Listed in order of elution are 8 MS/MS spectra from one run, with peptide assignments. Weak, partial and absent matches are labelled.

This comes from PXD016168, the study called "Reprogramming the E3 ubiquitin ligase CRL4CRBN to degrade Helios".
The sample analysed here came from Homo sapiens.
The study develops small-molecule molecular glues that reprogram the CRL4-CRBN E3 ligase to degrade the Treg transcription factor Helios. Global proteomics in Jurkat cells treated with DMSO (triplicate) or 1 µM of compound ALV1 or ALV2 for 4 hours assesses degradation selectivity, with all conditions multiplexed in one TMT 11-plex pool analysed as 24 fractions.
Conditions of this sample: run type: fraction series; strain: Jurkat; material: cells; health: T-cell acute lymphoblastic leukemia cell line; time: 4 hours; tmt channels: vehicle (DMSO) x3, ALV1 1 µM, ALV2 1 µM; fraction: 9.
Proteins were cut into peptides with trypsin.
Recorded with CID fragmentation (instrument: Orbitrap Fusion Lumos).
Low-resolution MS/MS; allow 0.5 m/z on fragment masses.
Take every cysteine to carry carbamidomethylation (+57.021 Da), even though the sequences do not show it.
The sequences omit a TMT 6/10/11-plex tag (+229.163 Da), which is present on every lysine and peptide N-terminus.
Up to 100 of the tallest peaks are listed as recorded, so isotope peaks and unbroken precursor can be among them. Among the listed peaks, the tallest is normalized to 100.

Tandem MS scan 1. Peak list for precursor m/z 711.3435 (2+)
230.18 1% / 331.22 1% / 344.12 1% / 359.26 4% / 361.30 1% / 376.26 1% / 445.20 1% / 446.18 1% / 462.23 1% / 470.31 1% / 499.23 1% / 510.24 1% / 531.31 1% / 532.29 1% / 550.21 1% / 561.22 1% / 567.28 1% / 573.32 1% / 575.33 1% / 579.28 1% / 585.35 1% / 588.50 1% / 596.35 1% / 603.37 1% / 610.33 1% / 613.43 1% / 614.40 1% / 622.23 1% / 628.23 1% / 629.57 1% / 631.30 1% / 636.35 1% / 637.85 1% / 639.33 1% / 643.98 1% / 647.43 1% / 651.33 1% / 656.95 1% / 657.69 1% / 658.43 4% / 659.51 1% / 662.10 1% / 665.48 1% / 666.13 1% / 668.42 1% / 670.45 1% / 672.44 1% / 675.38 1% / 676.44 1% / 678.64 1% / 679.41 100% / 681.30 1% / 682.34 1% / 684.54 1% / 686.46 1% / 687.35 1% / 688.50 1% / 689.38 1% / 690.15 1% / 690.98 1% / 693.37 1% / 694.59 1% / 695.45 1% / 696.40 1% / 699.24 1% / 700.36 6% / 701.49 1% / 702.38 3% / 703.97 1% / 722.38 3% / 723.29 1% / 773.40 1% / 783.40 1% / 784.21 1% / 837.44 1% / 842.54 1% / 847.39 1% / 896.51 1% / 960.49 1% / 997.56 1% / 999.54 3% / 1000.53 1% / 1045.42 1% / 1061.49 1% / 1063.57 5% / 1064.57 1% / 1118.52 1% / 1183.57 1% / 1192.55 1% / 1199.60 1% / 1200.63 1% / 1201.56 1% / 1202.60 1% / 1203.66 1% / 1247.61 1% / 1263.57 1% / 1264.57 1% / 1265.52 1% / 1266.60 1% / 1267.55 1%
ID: EPEDM(+15.99)ITGER, 90%
Cleavages seen: 2 of 9
Peak identities:
  359.26 b1
  700.36 b4
  701.49 b4 isotope
  702.38 precursor-H2O^2
  722.38 y6
  723.29 y6 isotope
  1063.57 y9
  1064.57 y9 isotope

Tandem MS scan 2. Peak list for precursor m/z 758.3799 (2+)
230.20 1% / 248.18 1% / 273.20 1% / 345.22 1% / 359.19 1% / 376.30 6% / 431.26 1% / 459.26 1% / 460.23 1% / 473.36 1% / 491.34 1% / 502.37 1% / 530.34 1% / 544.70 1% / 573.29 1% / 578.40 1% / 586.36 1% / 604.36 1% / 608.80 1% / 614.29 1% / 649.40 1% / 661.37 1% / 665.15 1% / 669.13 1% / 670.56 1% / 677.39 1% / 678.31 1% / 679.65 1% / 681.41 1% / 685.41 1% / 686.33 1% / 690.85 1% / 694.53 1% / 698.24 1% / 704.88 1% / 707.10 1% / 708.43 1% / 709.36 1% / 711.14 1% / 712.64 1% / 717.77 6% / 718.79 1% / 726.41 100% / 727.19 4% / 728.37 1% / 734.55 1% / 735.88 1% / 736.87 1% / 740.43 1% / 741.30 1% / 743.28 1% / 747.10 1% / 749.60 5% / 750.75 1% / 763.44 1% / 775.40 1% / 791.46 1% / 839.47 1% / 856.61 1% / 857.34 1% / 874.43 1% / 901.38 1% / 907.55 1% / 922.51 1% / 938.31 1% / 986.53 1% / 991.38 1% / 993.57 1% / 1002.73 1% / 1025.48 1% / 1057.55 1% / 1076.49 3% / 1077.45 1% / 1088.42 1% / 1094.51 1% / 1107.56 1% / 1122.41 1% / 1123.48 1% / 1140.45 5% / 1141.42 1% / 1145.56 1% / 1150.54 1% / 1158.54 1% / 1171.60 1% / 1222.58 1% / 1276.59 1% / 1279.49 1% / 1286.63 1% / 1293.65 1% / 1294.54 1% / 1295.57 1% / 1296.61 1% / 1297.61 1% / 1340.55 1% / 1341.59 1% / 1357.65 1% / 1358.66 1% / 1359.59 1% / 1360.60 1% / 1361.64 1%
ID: DNAFNM(+15.99)SDK, 90%
Cleavages seen: 1 of 8
Peak identities:
  376.30 y1
  749.60 precursor-H2O^2
  1140.45 b8
  1141.42 b8 isotope

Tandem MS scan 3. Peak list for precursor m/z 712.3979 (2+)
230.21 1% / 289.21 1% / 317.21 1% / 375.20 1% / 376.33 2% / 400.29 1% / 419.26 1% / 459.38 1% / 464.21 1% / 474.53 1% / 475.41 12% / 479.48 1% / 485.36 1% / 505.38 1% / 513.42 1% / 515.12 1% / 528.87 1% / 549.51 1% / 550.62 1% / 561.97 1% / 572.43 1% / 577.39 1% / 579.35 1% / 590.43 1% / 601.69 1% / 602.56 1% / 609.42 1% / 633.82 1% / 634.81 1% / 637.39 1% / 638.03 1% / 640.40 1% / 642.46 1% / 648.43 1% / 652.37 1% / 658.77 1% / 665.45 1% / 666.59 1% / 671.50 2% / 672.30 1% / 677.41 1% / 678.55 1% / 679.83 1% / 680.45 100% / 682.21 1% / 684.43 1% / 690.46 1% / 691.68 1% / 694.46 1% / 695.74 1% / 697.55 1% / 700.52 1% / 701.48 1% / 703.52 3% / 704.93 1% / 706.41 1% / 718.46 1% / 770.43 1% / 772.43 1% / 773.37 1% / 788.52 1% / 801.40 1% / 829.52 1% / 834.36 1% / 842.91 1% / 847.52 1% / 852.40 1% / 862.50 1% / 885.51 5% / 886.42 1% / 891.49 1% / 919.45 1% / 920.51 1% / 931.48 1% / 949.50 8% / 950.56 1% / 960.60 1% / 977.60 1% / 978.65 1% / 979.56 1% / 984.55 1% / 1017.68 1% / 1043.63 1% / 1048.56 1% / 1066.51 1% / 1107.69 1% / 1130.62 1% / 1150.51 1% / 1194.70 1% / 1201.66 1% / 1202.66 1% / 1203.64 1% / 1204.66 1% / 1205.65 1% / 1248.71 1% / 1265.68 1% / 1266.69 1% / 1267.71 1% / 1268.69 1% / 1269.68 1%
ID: SM(+15.99)IEQDVK, 65% / SLM(+15.99)EQDVK, 25%
The fragments do not clearly separate these candidates.
Peak identities (first sequence):
  376.33 y1
  475.41 y2
  703.52 precursor-H2O^2
  949.50 b6
  950.56 b6 isotope

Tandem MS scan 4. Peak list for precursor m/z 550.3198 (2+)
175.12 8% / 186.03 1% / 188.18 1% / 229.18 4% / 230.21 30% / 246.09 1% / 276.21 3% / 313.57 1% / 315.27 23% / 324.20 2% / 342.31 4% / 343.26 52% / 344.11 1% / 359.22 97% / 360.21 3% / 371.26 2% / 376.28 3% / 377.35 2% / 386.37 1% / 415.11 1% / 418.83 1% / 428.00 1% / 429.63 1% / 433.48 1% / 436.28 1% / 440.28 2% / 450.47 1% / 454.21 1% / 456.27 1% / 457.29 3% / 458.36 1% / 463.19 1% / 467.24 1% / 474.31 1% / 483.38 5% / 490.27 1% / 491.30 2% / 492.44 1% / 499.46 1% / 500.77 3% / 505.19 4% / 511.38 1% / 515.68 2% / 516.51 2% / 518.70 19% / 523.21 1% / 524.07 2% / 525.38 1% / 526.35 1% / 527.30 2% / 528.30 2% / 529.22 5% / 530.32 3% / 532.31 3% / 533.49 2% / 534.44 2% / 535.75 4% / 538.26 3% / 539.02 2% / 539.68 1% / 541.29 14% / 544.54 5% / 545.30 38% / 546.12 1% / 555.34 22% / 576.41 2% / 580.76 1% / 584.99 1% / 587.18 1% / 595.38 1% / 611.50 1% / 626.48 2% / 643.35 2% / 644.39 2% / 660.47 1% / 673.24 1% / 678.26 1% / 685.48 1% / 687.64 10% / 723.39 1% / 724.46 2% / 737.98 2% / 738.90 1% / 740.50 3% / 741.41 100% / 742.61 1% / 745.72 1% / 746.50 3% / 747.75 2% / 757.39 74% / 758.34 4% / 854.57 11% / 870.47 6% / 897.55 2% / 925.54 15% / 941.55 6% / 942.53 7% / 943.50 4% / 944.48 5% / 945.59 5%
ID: LPDADLAR, 99%
Cleavages seen: 6 of 7
Peak identities:
  175.12 y1
  229.18 y2-NH3
  315.27 a1
  342.31 y3-NH3
  343.26 b1
  359.22 y3
  360.21 y3 isotope
  457.29 y4-NH3
  458.36 y4-NH3 isotope
  541.29 precursor-H2O^2
  545.30 y5
  546.12 y5 isotope
  555.34 b3
  626.48 b4
  741.41 b5
  742.61 b5 isotope
  757.39 y7
  758.34 y7 isotope
  854.57 b6
  925.54 b7

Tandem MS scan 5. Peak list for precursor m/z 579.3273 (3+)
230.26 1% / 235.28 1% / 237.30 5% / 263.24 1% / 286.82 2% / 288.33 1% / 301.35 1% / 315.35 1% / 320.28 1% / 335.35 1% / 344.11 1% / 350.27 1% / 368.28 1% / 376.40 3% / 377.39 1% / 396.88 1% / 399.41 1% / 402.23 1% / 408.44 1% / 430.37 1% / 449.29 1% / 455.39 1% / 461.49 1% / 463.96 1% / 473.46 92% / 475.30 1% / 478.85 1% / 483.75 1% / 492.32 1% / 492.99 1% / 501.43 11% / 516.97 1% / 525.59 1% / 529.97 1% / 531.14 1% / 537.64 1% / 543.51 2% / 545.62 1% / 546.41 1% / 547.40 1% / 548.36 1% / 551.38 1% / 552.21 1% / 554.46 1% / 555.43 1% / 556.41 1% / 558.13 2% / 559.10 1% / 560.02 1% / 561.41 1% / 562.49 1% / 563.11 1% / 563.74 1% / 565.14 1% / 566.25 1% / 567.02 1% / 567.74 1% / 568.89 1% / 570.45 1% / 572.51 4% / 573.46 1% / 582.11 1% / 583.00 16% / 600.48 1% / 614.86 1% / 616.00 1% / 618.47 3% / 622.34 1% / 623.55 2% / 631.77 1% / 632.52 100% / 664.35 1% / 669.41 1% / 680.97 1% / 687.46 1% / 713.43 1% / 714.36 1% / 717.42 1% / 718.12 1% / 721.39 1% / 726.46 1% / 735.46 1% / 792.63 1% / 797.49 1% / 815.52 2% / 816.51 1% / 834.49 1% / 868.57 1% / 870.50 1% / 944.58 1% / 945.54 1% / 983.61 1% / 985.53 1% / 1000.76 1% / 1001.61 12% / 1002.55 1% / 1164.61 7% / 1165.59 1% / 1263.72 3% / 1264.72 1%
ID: AELGSQEGYVPK, 99%
Cleavages seen: 4 of 11
Peak identities:
  237.30 y2^2
  286.82 y3^2
  376.40 y1
  377.39 y1 isotope
  473.46 y2
  501.43 b8^2
  572.51 y3
  573.46 y3 isotope
  583.00 b9^2
  632.52 b10^2
  1001.61 b8
  1002.55 b8 isotope
  1164.61 b9
  1165.59 b9 isotope
  1263.72 b10
  1264.72 b10 isotope

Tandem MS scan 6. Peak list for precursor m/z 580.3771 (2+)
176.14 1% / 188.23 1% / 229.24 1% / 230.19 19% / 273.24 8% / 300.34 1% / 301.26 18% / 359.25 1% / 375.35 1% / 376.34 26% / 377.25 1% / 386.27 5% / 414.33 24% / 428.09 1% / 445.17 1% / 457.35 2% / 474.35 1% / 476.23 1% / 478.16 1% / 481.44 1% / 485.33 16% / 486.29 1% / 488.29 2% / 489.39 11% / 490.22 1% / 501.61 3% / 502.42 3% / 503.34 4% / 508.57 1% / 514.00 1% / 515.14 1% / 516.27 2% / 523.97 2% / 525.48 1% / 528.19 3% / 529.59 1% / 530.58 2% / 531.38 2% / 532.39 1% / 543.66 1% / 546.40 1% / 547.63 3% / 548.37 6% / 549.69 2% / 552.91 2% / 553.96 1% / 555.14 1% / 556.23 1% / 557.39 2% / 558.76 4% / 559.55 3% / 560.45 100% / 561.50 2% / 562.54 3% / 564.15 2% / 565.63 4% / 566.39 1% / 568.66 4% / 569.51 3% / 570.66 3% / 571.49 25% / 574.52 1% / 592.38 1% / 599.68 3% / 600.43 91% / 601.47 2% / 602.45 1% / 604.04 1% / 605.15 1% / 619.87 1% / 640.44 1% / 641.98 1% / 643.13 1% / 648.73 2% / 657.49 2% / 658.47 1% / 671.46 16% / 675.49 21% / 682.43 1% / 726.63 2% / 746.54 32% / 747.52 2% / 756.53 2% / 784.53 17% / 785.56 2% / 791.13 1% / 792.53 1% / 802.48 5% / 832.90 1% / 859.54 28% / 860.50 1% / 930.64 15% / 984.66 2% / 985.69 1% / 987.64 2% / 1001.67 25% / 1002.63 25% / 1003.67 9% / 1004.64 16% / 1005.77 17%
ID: ALADALK, 99%
Cleavages seen: 6 of 6
Peak identities:
  273.24 a1
  301.26 b1
  376.34 y1
  377.25 y1 isotope
  386.27 a2
  414.33 b2
  457.35 a3
  485.33 b3
  486.29 b3 isotope
  489.39 y2
  490.22 y2 isotope
  560.45 y3
  561.50 y3 isotope
  571.49 precursor-H2O^2
  600.43 b4
  601.47 b4 isotope
  671.46 b5
  675.49 y4
  746.54 y5
  747.52 y5 isotope
  784.53 b6
  785.56 b6 isotope
  859.54 y6
  860.50 y6 isotope

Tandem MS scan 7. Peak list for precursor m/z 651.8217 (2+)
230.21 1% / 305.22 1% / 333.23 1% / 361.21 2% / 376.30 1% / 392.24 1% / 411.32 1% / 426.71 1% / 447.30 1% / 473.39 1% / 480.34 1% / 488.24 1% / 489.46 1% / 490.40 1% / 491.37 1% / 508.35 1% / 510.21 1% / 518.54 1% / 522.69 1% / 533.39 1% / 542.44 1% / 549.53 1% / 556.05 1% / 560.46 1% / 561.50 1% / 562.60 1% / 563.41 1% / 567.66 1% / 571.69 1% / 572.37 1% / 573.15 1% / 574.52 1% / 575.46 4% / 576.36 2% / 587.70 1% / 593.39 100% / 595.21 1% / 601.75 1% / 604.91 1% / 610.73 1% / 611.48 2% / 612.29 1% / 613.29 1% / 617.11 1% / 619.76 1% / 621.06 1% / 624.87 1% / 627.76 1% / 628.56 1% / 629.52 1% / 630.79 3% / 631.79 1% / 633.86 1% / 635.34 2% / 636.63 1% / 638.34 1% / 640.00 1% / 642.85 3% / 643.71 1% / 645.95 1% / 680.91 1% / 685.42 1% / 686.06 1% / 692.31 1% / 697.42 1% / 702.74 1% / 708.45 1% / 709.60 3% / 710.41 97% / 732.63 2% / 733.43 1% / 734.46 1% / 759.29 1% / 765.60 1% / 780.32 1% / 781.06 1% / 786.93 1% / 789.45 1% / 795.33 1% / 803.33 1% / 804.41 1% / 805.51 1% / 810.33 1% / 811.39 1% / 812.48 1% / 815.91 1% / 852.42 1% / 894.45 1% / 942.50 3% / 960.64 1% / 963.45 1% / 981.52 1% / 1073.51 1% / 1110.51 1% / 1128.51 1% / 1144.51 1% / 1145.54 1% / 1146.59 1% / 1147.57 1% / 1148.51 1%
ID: MFSDPSSFR, 90%
Cleavages seen: 2 of 8
Peak identities:
  575.46 y5-H2O
  593.39 y5
  642.85 precursor-H2O^2
  710.41 b4
  942.50 y8

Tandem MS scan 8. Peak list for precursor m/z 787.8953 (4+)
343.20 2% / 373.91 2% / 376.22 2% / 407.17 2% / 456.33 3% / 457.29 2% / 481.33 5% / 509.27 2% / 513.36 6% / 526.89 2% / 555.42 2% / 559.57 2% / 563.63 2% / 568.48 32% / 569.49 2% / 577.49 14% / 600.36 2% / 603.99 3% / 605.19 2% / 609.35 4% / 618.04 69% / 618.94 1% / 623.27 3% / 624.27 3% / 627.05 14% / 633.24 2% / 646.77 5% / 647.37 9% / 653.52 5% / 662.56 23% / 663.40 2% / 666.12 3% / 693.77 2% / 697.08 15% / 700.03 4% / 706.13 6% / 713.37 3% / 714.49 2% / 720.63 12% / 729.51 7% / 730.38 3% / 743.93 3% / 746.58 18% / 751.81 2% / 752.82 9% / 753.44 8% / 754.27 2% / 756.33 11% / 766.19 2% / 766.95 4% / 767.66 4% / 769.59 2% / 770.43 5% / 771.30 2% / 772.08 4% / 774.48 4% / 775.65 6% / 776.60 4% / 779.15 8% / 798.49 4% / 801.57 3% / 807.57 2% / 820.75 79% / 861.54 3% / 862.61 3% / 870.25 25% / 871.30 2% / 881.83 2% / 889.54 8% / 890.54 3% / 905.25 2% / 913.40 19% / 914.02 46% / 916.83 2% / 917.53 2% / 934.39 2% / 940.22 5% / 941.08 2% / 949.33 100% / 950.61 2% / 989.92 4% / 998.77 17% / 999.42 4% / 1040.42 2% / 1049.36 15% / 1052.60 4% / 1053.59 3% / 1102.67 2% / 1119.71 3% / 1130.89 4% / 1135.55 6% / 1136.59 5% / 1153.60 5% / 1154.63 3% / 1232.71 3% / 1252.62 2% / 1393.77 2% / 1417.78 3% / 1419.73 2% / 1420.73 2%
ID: VALSECYTVASVAEM(+15.99)PQNYRPHPQR, 99%
Cleavages seen: 10 of 24
Peak identities:
  513.36 b3
  577.49 b8^2
  627.05 b9^2 or y16-H2O^3
  662.56 b10^2
  720.63 y11^2
  729.51 b5
  730.38 b5 isotope
  746.58 b12-H2O^2
  820.75 y13^2
  870.25 y14^2
  889.54 b6
  890.54 b6 isotope
  913.40 y15^2
  949.33 y16^2
  998.77 y17^2
  1049.36 y18^2
  1052.60 b7
  1053.59 b7 isotope
  1153.60 b8
  1154.63 b8 isotope